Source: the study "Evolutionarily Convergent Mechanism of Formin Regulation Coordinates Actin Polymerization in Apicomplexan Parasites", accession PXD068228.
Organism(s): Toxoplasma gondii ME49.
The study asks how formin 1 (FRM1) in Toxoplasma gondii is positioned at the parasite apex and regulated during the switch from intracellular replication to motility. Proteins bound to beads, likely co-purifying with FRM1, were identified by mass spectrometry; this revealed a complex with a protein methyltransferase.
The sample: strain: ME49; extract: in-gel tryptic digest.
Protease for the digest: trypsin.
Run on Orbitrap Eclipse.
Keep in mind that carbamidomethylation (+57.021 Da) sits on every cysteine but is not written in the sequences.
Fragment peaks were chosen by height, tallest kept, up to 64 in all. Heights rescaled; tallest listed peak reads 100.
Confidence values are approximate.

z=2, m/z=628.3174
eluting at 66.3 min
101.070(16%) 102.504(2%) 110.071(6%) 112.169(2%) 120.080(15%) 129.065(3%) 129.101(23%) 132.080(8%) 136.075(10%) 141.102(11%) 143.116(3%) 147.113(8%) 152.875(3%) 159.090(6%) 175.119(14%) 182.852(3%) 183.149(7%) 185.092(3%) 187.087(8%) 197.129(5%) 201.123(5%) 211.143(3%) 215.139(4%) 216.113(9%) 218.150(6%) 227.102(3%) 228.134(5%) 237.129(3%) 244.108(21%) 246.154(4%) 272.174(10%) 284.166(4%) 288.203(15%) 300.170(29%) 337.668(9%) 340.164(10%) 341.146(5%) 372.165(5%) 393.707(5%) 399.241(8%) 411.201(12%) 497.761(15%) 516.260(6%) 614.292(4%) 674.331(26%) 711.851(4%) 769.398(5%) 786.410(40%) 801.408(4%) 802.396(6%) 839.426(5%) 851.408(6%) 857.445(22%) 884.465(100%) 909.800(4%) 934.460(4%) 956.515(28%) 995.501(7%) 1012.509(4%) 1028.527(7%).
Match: GWQPLPMAEAR [99%]
Modifications: none; Elemental formula: C56H86N16O15S; Monoisotopic mass: 1254.6179 Da; Intensity explained: 38%; Cleavages seen: 5 of 10; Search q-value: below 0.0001; Residues whose order the peaks leave open: G1-W2, P4-L5, P6-E9
Assignments:
101.070(16%)(imm(Q)) 102.504(2%)(n/a) 110.071(6%)(n/a) 112.169(2%)(n/a) 120.080(15%)(n/a) 129.065(3%)(n/a) 129.101(23%)(n/a) 132.080(8%)(n/a) 136.075(10%)(n/a) 141.102(11%)(n/a) 143.116(3%)(n/a) 147.113(8%)(n/a) 152.875(3%)(n/a) 159.090(6%)(imm(W)) 175.119(14%)(y1) 182.852(3%)(n/a) 183.149(7%)(n/a) 185.092(3%)(n/a) 187.087(8%)(n/a) 197.129(5%)(n/a) 201.123(5%)(n/a) 211.143(3%)(n/a) 215.139(4%)(n/a) 216.113(9%)(a2) 218.150(6%)(n/a) 227.102(3%)(n/a) 228.134(5%)(n/a) 237.129(3%)(n/a) 244.108(21%)(b2) 246.154(4%)(y2) 272.174(10%)(n/a) 284.166(4%)(n/a) 288.203(15%)(n/a) 300.170(29%)(n/a) 337.668(9%)(y6++) 340.164(10%)(n/a) 341.146(5%)(n/a) 372.165(5%)(b3) 393.707(5%)(n/a) 399.241(8%)(n/a) 411.201(12%)(n/a) 497.761(15%)(y9-H2O++) 516.260(6%)(n/a) 614.292(4%)(n/a) 674.331(26%)(y6) 711.851(4%)(n/a) 769.398(5%)(y7-H2O) 786.410(40%)(n/a) 801.408(4%)(n/a) 802.396(6%)(n/a) 839.426(5%)(n/a) 851.408(6%)(n/a) 857.445(22%)(n/a) 884.465(100%)(y8) 909.800(4%)(n/a) 934.460(4%)(n/a) 956.515(28%)(n/a) 995.501(7%)(y9-NH3) 1012.509(4%)(n/a) 1028.527(7%)(n/a).